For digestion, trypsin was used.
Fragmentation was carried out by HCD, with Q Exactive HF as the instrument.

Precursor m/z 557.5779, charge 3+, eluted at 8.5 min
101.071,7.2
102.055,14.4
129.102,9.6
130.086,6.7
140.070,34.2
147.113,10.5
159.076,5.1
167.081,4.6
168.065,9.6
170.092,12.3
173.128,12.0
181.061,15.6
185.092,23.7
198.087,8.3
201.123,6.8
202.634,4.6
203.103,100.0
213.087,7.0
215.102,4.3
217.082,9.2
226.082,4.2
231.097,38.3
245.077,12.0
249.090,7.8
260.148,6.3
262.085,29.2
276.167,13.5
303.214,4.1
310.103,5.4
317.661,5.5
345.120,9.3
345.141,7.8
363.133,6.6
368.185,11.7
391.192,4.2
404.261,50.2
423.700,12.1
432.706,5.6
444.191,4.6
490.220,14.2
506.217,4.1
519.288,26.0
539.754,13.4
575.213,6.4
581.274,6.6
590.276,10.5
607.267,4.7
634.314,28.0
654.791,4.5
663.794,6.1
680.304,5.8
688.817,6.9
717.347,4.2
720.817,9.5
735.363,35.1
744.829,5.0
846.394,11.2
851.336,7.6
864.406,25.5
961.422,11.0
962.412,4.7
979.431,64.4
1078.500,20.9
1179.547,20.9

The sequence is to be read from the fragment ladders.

Precursor m/z = 557.5779, charge = 3+, neutral mass = 1669.712 Da.

The y-ion series, read from the C-terminus, with a start of 19.018 (water plus a proton):
y1 147.113: +128.095 = K
y2 303.214: +156.101 = R
y3 404.261: +101.047 = T
y4 519.288: +115.027 = D
y5 634.314: +115.026 = D
y6 735.363: +101.049 = T
y7 864.406: +129.043 = E
y8 979.431: +115.025 = D
y9 1078.500: +99.069 = V
y10 1179.547: +101.047 = T
How far from the last y ion to MH+? 491.17 = residues not identified by this step

For the b series, read from the N-terminus and start from a proton (1.007):
b2 231.097: +230.090 = maybe E + T, or M + V; order not shown
b3 345.141: +114.044 = N

Between the cleavages of b 345.141 and y 1179.547, by the precursor mass: 147.04 = M(+15.99)

Reading, N- to C-terminus: (230.090 Da)NM(ox)TVDETDDTRK (unresolved stretches are given as masses).

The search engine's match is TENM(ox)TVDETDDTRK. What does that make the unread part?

TE weighs 230.090, for the gap of 230.090.
The peptide's calculated mass is 1669.710 Da.

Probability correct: 0.99
Ions assigned:
102.055	immonium E
129.102	y1-H2O
130.086	y1-NH3
147.113	y1
173.128	internal-TV-CO
201.123	internal-TV
202.634	y3++
203.103	a2
213.087	b2-H2O
215.102	internal-VD
217.082	internal-TD
231.097	b2
245.077	internal-DE
249.090	internal-M(ox)T
260.148	y4++
262.085	internal-NM(ox)
303.214	y2
317.661	y5++
345.120	internal-NM(ox)T-H2O
345.141	b3
363.133	internal-NM(ox)T
368.185	y6++
404.261	y3
423.700	y7-H2O++
432.706	y7++
490.220	y8++
519.288	y4
539.754	y9++
575.213	b5-H2O
581.274	y10-H2O++
590.276	y10++
634.314	y5
654.791	y11-H2O++
663.794	y11++
688.817	y12-CH4SO++
717.347	y6-H2O
720.817	y12++
735.363	y6
846.394	y7-H2O
864.406	y7
961.422	y8-H2O
962.412	y8-NH3
979.431	y8
1078.500	y9
1179.547	y10